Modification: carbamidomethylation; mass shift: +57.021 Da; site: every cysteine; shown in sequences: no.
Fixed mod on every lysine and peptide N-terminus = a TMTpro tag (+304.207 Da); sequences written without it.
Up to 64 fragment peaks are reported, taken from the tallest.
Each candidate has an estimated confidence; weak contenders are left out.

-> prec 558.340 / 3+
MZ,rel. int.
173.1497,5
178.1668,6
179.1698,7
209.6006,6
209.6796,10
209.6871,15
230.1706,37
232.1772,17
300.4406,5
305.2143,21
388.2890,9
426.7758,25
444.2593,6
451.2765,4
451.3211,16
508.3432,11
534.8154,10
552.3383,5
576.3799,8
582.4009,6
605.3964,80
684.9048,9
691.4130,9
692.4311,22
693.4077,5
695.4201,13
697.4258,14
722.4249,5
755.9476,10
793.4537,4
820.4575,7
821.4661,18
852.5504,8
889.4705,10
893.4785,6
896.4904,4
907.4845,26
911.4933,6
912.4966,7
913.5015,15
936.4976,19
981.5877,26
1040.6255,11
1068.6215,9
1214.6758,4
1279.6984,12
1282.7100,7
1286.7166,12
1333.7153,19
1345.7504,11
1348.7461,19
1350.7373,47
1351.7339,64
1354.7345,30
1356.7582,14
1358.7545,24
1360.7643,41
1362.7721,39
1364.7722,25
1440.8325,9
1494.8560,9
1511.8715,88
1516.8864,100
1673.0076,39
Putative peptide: KDQ(deam)SPGK (0.99)
Molecular formula: C55[13C]21H128N12[15N]6O22 | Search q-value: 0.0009 | Protein: Myosin-7 (MYH7, P12883) | Protein positions: 207-213 | Taxon: Homo sapiens
Fragment assignments: 605.3964: y(3); 1673.0076: p; 981.5877: b(3); 426.7758: b(2)(2+); 692.4311: y(4); 305.2143: whole tag; 936.4976: y(6); 821.4661: y(5); 451.3211: y(1); 1040.6255: a(4); 508.3432: y(2); 534.8154: b(4)(2+); 1068.6215: b(4); 852.5504: b(2); 552.3383: p-H2O(3+)

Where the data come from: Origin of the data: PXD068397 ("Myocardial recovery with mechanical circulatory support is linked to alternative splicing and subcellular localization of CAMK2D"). Organism: Homo sapiens. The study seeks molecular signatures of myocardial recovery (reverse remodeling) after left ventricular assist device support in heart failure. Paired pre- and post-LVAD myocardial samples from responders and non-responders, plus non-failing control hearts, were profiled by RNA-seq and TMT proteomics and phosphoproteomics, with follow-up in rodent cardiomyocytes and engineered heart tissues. Protease for the digest: trypsin. Acquired on Q Exactive HF-X. Charge deconvolution was applied to those fragments whose charge was readable.